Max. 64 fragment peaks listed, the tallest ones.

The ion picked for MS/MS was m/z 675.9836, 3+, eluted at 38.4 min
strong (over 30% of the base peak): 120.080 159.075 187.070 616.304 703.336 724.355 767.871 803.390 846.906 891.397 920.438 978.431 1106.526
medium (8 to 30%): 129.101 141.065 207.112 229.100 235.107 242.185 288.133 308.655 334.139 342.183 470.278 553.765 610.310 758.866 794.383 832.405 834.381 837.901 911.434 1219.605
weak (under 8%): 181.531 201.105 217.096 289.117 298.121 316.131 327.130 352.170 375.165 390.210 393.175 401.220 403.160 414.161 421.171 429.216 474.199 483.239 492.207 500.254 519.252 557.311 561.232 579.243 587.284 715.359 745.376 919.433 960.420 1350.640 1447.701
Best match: GEFSASPMLKSGMSPEQSR
Match confidence: secure
Elemental formula: C84H136N24O30S2
Theoretical neutral mass: 2024.9296 Da
Mass error: -0.3 ppm
Share of listed intensity explained: 90%
Bond coverage: 15 of 18
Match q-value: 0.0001
From protein: Serine/arginine repetitive matrix protein 2 (SRRM2, Q9UQ35)
Location: 1119-1137
Measured neutral mass: 2024.929 Da
Peak assignments: 120.08: imm(F); 159.08: a2; 187.07: b2; 201.11: int. PM-CO; 207.11: int. FS-CO; 217.10: int. FS-H2O; 229.10: int. PM; 235.11: int. FS; 242.19: int. LK; 308.66: y5^2+; 316.13: b3-H2O; 334.14: b3; 342.18: int. PML; 352.17: y6^2+; 390.21: y3; 393.18: a4; 403.16: b4-H2O; 421.17: b4; 429.22: int. SPML; 470.28: int. PMLK; 474.20: b5-H2O; 492.21: b5; 519.25: y4; 553.77: y10^2+; 557.31: int. PMLKS; 561.23: b6-H2O; 579.24: b6; 610.31: y11^2+; 616.30: y5; 703.34: y6; 724.36: y13^2+; 758.87: y14-H2O^2+; 767.87: y14^2+; 794.38: y15-H2O^2+; 803.39: y15^2+; 834.38: y7; 837.90: y16-H2O^2+; 846.91: y16^2+; 891.40: y8; 911.43: y17-H2O^2+; 920.44: y17^2+; 960.42: y9-H2O; 978.43: y9; 1106.53: y10; 1219.61: y11; 1350.64: y12; 1447.70: y13

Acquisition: The analysed material came from Homo sapiens. Sample conditions: strain: HAP1; material: cells; genotype: ADO knockout, transfected with JUNB-FLAG plasmid; health: chronic myelogenous leukemia derived cell line; treatment: non-targeting control siRNA; dose: 25 nM siRNA; medium: IMDM; extract: JUNB-FLAG immunoprecipitation (Flag-Trap), Arg-C digest. Run on Orbitrap Eclipse, fragmented with HCD.